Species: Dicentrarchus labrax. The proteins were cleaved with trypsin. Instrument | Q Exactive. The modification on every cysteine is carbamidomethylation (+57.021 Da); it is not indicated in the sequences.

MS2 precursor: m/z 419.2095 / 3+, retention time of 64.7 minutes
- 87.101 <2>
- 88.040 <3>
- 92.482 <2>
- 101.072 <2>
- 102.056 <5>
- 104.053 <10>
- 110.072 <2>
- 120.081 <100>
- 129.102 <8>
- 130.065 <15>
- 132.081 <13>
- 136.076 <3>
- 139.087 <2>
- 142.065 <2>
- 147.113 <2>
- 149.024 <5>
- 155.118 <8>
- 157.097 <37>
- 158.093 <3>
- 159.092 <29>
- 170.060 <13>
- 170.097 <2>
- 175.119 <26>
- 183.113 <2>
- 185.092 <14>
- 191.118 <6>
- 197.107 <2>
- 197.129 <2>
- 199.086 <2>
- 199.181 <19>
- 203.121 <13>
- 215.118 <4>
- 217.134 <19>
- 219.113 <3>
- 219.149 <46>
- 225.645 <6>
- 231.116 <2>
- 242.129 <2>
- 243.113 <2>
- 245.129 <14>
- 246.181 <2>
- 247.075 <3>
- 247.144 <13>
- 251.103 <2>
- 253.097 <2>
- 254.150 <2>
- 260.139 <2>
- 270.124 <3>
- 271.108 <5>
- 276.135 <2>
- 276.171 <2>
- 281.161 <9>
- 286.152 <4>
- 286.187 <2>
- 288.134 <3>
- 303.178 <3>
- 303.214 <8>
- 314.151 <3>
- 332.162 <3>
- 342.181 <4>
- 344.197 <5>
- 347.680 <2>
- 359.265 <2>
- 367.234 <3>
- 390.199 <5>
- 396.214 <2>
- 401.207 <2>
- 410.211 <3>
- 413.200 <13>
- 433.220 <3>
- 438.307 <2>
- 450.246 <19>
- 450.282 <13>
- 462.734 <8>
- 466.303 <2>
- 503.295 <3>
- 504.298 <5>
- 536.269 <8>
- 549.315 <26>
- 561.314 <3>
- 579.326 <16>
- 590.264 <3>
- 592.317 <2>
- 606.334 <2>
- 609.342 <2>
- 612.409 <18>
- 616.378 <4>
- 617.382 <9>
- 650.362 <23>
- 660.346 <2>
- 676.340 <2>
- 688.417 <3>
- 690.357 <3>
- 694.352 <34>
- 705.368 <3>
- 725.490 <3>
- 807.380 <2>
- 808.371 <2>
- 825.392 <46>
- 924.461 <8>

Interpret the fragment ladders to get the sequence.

For precursor m/z 419.2095 and charge 3+: neutral mass 1254.607 Da.

Series: y; read from: C-terminus; start: water plus a proton (19.018):
y1 175.119: +156.101 = R
y2 303.214: +128.095 = K
y3 450.282: +147.068 = F
y4 579.326: +129.044 = E
y5 694.352: +115.026 = D
y6 825.392: +131.040 = M
y7 924.461: +99.069 = V
Delta mass, final y ion to intact peptide (MH+): 331.15 = residues not identified by this step

In the b series, reading runs from the N-terminus and begins at a proton (1.007):
b2 185.092: +184.085 = a gap that may be P + S (this step gives no order)
b3 332.162: +147.070 = F

From these steps alone: {184.085}FVMDEFKR.

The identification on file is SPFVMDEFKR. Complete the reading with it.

SP weighs 184.085, for the gap of 184.085.
Peptide mass: 1254.607 Da (calculated).

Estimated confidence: 0.99
Peak annotations: immonium F 120.081; y6 825.392; FV-CO internal 219.149; a2 157.097; y5 694.352; y1 175.119; y3-NH3^2 217.134; y4 579.326; b2 185.092; PF internal 245.129; FV internal 247.144; y6^2 413.200; y3 450.282; VM-CO internal 203.121; immonium M 104.053; y4-H2O^2 281.161; y2 303.214; y7^2 462.734; y8^2 536.269; y7 924.461; y3^2 225.645; PFV internal 344.197; immonium E 102.056; y9^3 390.199; MD internal 247.075; b3 332.162; b3-H2O 314.151; PFVMD internal 590.264; immonium D 88.040; y4-H2O 561.314; y1-NH3 158.093; y5^2 347.680; y6-NH3 808.371; y6-H2O 807.380; y2-NH3 286.187; VM internal 231.116; FK internal 276.171; y5-H2O 676.340